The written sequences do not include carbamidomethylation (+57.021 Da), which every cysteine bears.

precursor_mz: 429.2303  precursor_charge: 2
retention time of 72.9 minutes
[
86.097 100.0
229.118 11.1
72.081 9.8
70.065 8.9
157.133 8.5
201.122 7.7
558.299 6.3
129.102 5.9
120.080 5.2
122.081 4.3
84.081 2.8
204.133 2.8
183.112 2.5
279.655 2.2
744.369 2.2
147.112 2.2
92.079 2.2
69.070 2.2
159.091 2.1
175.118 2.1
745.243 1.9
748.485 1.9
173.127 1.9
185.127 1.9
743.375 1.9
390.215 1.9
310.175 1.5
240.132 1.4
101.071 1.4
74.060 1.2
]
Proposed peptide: LDAPAWGK
ID confidence: 0.99
Modified residues: none | Calculated monoisotopic mass: 856.4443 Da | Error: +2.0 ppm | Share of listed intensity explained: 76% | Cleavages seen: 6 of 7 | Neutral mass: 856.446 Da | Order taken from the database: P4-A5
Ions assigned:
[
86.097 100.0 "imm L/I"
229.118 11.1 "b2"
72.081 9.8 "?"
70.065 8.9 "imm P"
157.133 8.5 "?"
201.122 7.7 "a2"
558.299 6.3 "y5"
129.102 5.9 "y1-H2O"
120.080 5.2 "?"
122.081 4.3 "?"
84.081 2.8 "imm K-NH3"
204.133 2.8 "y2"
183.112 2.5 "?"
279.655 2.2 "y5²⁺"
744.369 2.2 "y7"
147.112 2.2 "y1"
92.079 2.2 "?"
69.070 2.2 "?"
159.091 2.1 "imm W"
175.118 2.1 "?"
745.243 1.9 "?"
748.485 1.9 "?"
173.127 1.9 "?"
185.127 1.9 "?"
743.375 1.9 "?"
390.215 1.9 "y3"
310.175 1.5 "?"
240.132 1.4 "internal-APA"
101.071 1.4 "?"
74.060 1.2 "?"
]

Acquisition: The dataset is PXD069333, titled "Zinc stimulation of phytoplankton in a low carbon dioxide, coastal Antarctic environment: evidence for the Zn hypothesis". Biomass on GFF filters; SDS extraction with 95 °C heating, reduction, alkylation, trypsin digestion; 2 µg injected on UltiMate 3000 RSLCnano with online two-dimensional active modulation, Orbitrap Fusion DDA, 240 min; some runs repeated with high AGC target. Conditions of this sample: organism: marine phytoplankton community (marine metagenome); material: seawater particulate biomass on GFF filter; setting: coastal Antarctic surface ocean, shipboard incubation. Proteolysis: trypsin. The instrument used was Orbitrap Fusion.